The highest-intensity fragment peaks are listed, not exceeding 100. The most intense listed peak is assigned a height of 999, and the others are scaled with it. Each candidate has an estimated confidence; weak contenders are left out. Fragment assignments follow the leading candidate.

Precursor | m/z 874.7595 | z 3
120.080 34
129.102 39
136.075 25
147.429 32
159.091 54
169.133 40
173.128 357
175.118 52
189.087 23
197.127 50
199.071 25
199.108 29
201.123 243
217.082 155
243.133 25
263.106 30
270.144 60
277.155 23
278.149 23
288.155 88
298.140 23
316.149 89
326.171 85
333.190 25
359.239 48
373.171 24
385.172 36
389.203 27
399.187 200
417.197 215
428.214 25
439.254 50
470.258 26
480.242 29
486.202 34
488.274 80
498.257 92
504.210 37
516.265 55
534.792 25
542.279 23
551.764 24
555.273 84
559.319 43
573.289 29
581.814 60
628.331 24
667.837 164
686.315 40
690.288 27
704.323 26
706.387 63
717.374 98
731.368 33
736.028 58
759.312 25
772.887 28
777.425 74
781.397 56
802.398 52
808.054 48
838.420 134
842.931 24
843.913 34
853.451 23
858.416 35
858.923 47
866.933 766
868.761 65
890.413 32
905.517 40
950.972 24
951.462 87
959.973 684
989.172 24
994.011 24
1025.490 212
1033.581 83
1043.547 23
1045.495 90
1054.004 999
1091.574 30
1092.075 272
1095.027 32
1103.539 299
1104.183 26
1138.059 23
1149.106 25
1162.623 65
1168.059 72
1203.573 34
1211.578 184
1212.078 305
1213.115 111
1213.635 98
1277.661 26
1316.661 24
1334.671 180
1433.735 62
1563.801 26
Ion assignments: 175.118 [y1 +R], 359.239 [y3 +AL], 559.319 [y5 +AE], 706.387 [y6 +F], 777.425 [y7 +A], 905.517 [y8 +K], 1033.581 [y10 +GA], 1162.623 [y11 +E], 581.814 [y11^2], 1277.661 [y12 +D], 1334.671 [y13 +G], 667.837 [y13^2], 1433.735 [y14 +V], 717.374 [y14^2], 781.397 [y15^2 +Q], 838.420 [y16^2 +N], 866.933 [y17^2 +G], 959.973 [y18^2 +W], 1025.490 [y19^2 +M], 1054.004 [y20^2 +G], 1103.539 [y21^2 +V], 1211.578 [y23^2 +SE], 808.054 [y23^3], 201.123 [b2 +SI], 288.155 [b3 +S], 417.197 [b4 +E], 516.265 [b5 +V], 573.289 [b6 +G], 704.323 [b7 +M], 890.413 [b8 +W], 1316.661 [y13-H2O], 772.887 [y15-NH3^2], 858.416 [y17-NH3^2], 950.972 [y18-H2O^2], 951.462 [y18-NH3^2], 1045.495 [y20-NH3^2], 1095.027 [y21-NH3^2], 270.144 [b3-H2O], 399.187 [b4-H2O], 498.257 [b5-H2O], 555.273 [b6-H2O], 686.315 [b7-H2O], 173.128 [a2], 389.203 [a4], 488.274 [a5], 868.761 [precursor-H2O^3], 189.087 [int. SE-CO], 199.071 [int. SE-H2O], 217.082 [int. SE], 298.140 [int. SEV-H2O], 316.149 [int. SEV], 373.171 [int. SEVG], 120.080 [Imm-F], 159.091 [Imm-W], 858.923 [y17-NH3^2 13C], 1212.078 [y23^2 13C]
Sequence: SISEVGMWGNQVGDEGAKAFAEALR (firm)
Calculated mass: 2621.2544 Da | Observed mass: 2621.257 Da | Order not fixed by the main ion series: S1-I2, G16-A17, A21-E22, A23-L24

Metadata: Recorded for this sample: run type: standard. Precursor fragmentation: HCD. These are synthetic peptides, not a digest.